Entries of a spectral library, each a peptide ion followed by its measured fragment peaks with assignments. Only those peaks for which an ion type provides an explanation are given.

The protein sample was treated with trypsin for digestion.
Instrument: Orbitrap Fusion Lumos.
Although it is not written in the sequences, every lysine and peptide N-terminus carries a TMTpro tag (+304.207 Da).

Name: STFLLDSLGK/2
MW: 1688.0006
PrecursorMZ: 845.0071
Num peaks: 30
305.214 25 whole tag
364.251 5 a1+
392.246 40 b1+
451.320 38 y1+
465.299 8 a2+
475.283 9 b2-H2O+
493.294 32 b2+
508.341 79 y2+
612.367 25 a3+
621.425 31 y3+
622.349 8 b3-H2O+
640.362 66 b3+
708.456 95 y4+
725.450 17 a4+
753.446 92 b4+
823.484 57 y5+
836.000 26 precursor-H2O++
838.535 5 a5+
866.529 45 b5+
936.567 47 y6+
981.556 100 b6+
1040.595 5 a7+
1049.652 23 y7+
1068.589 43 b7+
1153.670 7 a8+
1163.665 23 b8-H2O+
1181.666 20 b8+
1196.720 20 y8+
1238.694 20 b9+
1297.765 17 y9+
Estimated confidence: very high

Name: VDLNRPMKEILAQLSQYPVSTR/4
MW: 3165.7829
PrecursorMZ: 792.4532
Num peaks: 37
136.076 8 imm. Y
175.119 9 y1+
216.098 5 internal SQ
280.164 12 y5++
305.214 9 whole tag
346.172 8 y3-NH3+
361.694 5 y6++
363.199 12 y3+
404.283 8 b1+
451.772 12 b5++
462.265 8 y4+
519.310 34 b2+
542.293 12 y5-NH3+
559.319 100 y5+
564.665 21 b9+++
602.357 12 b10+++
640.052 17 b11+++
663.732 31 b12+++
706.418 95 b13+++
722.382 47 y6+
773.124 41 b15+++
806.477 15 internal MKEI
815.810 32 b16+++
850.440 32 y7+
883.499 15 y20+++
883.834 37 y20+++ iso1
937.472 76 y8+
959.576 14 b11++
995.095 16 b12++
1050.556 34 y9+
1133.132 10 y17++
1150.173 5 b15-H2O++
1159.178 5 b15++
1161.584 6 y10-NH3+
1178.613 17 y10+
1249.653 19 y11+
1362.737 10 y12+
Estimated confidence: very high

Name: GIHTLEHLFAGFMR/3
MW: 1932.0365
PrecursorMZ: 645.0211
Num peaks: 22
110.071 61 imm. H
305.214 23 whole tag
306.692 57 b3++
348.210 37 b4-H2O++
357.216 45 b4++
404.750 14 b5-H2O++
447.321 12 a2+
475.317 59 b2+
478.279 42 b6++
546.807 25 b7++
581.286 27 y5+
612.380 20 b3+
713.420 14 b4+
728.352 100 y6+
826.501 11 b5+
841.435 74 y7+
955.548 38 b6+
978.494 44 y8+
1107.537 31 y9+
1220.622 19 y10+
1321.657 11 y11+
1322.655 12 y11+ iso1
Estimated confidence: very high